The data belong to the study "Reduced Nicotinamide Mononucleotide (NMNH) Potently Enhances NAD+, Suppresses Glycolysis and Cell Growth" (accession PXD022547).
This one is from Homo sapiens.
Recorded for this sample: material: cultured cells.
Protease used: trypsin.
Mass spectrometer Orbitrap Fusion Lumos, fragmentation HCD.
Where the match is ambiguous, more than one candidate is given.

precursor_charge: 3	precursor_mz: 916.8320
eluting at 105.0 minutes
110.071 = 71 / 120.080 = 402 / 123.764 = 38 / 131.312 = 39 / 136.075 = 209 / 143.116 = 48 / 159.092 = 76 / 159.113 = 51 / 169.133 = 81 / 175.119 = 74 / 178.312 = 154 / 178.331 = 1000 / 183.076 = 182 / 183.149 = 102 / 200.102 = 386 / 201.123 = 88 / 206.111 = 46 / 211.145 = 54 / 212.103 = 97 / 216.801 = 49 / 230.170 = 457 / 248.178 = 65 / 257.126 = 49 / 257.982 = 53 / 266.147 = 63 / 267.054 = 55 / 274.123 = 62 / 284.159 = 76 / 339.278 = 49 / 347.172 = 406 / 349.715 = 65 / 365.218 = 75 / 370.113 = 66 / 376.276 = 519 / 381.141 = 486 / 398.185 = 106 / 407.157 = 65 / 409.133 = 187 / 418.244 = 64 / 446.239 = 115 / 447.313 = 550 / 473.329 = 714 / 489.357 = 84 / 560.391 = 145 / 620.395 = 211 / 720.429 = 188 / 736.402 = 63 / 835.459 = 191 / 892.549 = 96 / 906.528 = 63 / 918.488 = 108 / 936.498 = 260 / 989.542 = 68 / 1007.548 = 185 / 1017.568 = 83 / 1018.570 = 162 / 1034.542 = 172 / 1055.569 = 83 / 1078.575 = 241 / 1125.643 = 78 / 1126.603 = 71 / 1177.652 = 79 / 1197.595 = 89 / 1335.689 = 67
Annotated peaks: 120.080: imm(F), 183.076: b2-17, 183.149: PL-28 internal, 200.102: b2, 211.145: PL internal, 230.170: intact tag, 274.123: C(cam)I internal, 284.159: PVS internal, 347.172: b3, 376.276: y1, 418.244: a4, 446.239: b4, 447.313: y2, 560.391: y3, 720.429: y4, 736.402: b7-17, 835.459: y5, 918.488: y6-18, 936.498: y6, 989.542: y7-18, 1007.548: y7, 1078.575: y8, 1125.643: b11, 1177.652: y9
Likeliest peptide: AQFVPLPVSVSVEFAVAATDC(cam)IAK(tmt) (very strong, 99%)
Modifications: carbamidomethylation on C21 and a TMT 6/10/11-plex tag on K24; Formula: C123[13C]4H203N28[15N]O36S; Calculated monoisotopic mass: 2747.4771 Da; Explained intensity: 48%; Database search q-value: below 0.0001; Observed mass: 2747.474 Da; Order taken from the database: A1-Q2, P5-S11, V12-A15